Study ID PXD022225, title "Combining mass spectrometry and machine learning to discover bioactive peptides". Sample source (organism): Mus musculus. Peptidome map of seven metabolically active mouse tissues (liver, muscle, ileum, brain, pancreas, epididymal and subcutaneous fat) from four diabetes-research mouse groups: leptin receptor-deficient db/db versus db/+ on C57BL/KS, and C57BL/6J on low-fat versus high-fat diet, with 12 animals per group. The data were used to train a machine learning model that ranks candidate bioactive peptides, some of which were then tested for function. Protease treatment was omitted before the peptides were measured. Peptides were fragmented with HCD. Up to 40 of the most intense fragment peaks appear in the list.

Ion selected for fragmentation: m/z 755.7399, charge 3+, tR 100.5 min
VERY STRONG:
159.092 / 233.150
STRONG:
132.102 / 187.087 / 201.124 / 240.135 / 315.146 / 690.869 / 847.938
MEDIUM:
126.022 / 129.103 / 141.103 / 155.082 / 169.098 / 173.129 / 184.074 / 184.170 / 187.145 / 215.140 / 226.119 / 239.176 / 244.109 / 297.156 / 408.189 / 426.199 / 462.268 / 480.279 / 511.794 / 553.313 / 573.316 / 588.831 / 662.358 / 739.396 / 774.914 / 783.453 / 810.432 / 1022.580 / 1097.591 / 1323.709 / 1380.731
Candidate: AGWPGYVRPLPAATAEGPAAVTL
Posterior probability: 60%
Runners-up: none of these, probability 40%
Ion assignments: y2 = 233.150, W immonium = 159.092, b3 = 315.146, y1 = 132.102, b17++ = 847.938, int PAA = 240.135, int VT = 201.124, int PA = 169.098, y2-H2O = 215.140, y9-H2O = 810.432, int GPA = 226.119, int GW = 244.109, int PG = 155.082, int GPAA = 297.156, int VT-CO = 173.129, int PA-CO = 141.103, y8-H2O = 739.396, int PGYVR = 573.316, b10 = 1097.591